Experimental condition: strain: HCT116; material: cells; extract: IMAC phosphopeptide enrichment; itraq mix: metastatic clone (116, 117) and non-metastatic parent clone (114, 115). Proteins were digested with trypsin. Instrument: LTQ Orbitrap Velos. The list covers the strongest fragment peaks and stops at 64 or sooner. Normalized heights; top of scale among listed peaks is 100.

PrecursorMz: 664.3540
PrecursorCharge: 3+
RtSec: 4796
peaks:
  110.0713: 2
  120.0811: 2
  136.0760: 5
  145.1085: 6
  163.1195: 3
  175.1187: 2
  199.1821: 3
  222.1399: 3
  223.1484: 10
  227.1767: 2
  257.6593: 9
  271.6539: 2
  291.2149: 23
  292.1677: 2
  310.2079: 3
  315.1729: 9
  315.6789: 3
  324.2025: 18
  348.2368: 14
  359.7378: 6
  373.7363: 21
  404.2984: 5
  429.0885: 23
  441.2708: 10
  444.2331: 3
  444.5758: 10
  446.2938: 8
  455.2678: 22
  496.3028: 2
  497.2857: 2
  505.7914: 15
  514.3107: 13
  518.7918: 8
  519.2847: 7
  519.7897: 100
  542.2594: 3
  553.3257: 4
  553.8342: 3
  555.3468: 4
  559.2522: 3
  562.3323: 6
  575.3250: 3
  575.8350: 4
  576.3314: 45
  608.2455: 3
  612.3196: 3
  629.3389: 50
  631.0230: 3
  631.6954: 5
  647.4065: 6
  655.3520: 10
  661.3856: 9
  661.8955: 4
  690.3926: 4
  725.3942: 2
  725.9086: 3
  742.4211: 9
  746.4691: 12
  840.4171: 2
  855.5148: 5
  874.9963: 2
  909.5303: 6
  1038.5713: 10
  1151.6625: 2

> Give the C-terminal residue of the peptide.
That is lysine (K).

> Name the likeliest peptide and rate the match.
#1 [iTRAQ4plex]-TK[iTRAQ4plex]EVYELLDS[Phospho]PGK[iTRAQ4plex] (confidence 0.99)

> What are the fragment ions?
Imm-Y = 136.0760, intact tag = 145.1085, internal LL-CO = 199.1821, y(3)++ = 223.1484, internal LL = 227.1767, y(4)-H3PO4++ = 257.6593, y(1) = 291.2149, y(5)-H3PO4++ = 315.1729, y(5)-H3PO4++ isotope = 315.6789, b(3)++ = 324.2025, y(2) = 348.2368, b(4)++ = 373.7363, b(5)++ = 455.2678, y(4)-H3PO4 = 514.3107, internal YELL = 519.2847, b(6)++ = 519.7897, b(7)++ = 576.3314, y(5)-H3PO4 = 629.3389, p-H3PO4+++ = 631.6954, b(9)++ = 690.3926, y(6)-H3PO4 = 742.4211, b(4) = 746.4691, y(7)-H3PO4 = 855.5148, b(5) = 909.5303, b(6) = 1038.5713, b(7) = 1151.6625

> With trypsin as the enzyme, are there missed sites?
1 missed, following K2.

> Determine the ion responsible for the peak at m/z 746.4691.
What appears at m/z 746.4691 is b(4), namely the first 4 residues (TKEV), charge 1+.

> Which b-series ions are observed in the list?
b3, b4, b5, b6, b7 and b9.

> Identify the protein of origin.
Bifunctional phosphoribosylaminoimidazole carboxylase/phosphoribosylaminoimidazole succinocarboxamide synthetase (PAICS, P22234), residues 18 to 30.